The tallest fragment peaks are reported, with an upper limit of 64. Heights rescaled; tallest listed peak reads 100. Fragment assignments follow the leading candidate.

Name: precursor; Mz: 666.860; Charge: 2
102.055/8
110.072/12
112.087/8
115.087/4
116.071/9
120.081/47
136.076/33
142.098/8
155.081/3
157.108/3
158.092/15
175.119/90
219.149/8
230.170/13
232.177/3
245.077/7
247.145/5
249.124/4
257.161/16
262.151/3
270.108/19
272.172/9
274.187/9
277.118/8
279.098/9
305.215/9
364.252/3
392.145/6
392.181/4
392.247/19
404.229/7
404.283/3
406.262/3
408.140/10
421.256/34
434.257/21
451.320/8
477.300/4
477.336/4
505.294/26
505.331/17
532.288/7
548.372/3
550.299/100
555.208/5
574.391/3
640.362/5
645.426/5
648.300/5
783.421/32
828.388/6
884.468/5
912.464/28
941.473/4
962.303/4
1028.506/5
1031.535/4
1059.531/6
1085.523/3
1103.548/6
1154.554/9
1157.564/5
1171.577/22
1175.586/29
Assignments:
* 175.119 = y1 +R
* 274.187 = y2 +V
* 421.256 = y3 +F
* 550.299 = y4 +E
* 828.388 = y6 +YD
* 941.473 = y7 +I
* 392.247 = b1 +(tmtpro)-S
* 505.331 = b2 +I
* 783.421 = b4 +YD
* 912.464 = b5 +E
* 1059.531 = b6 +F
* 157.108 = y1-H2O
* 158.092 = y1-NH3
* 257.161 = y2-NH3
* 404.229 = y3-NH3
* 532.288 = y4-H2O
* 648.300 = y5-NH3
* 364.252 = a1
* 477.336 = a2
* 884.468 = a5
* 1031.535 = a6
* 219.149 = FV-CO internal
* 245.077 = DE internal
* 247.145 = FV internal
* 249.124 = EF-CO internal
* 277.118 = EF internal
* 279.098 = YD internal
* 392.145 = DEF internal
* 392.181 = IYD internal
* 408.140 = YDE internal
* 555.208 = YDEF internal
* 102.055 = Imm-E
* 112.087 = Imm-R-NH3
* 120.081 = Imm-F
* 136.076 = Imm-Y
* 305.215 = cleaved tag
First choice: (tmtpro)-SIYDEFVR
ID confidence: high
PTMs: a TMTpro tag on the N-terminus; Matched intensity: 70%; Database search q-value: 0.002; Source protein: Aldehyde dehydrogenase 1A1 (ALDH1A1, P00352); Position in protein: 314-321; Taxon: Homo sapiens; Peptide ends: one end was not made by the enzyme

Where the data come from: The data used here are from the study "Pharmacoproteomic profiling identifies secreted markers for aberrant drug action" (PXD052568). Derived from Homo sapiens. Sample details: strain: HepaRG. Peptides were produced with trypsin as the protease.